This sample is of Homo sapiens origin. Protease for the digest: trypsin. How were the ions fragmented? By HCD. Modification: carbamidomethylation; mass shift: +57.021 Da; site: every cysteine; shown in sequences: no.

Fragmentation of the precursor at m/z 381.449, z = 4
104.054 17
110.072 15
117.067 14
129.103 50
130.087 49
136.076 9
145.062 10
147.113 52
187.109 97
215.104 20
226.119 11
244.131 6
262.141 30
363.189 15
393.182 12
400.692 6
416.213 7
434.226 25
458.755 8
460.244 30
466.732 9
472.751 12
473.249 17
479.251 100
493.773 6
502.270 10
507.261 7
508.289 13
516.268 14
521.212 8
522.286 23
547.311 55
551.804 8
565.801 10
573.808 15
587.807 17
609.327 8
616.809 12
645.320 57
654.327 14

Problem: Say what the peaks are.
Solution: 147.113 [y1] | 262.141 [y2] | 393.182 [y3] | 460.244 [y12^3] | 479.251 [y13^3] | 145.062 [b2] | 416.213 [b8^2] | 466.732 [b9^2] | 516.268 [b10^2] | 565.801 [b11^2] | 129.103 [y1-H2O] | 130.087 [y1-NH3] | 244.131 [y2-H2O] | 507.261 [b10-H2O^2] | 117.067 [a2] | 104.054 [Imm-M]

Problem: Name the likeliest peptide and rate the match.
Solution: SGSRGTERTVVMDK - very high

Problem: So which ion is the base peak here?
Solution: The ion observed at m/z 479.251 is y13^3. It represents the last 13 residues (GSRGTERTVVMDK), charge 3+.

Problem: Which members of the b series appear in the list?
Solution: b2, b8, b9, b10 and b11.

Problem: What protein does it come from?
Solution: Scaffold attachment factor B1 (SAFB, Q15424), residues 555 to 568.

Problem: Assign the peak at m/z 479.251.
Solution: m/z: 479.251 | Ion: y13^3 | Description: the last 13 residues (GSRGTERTVVMDK), charge 3+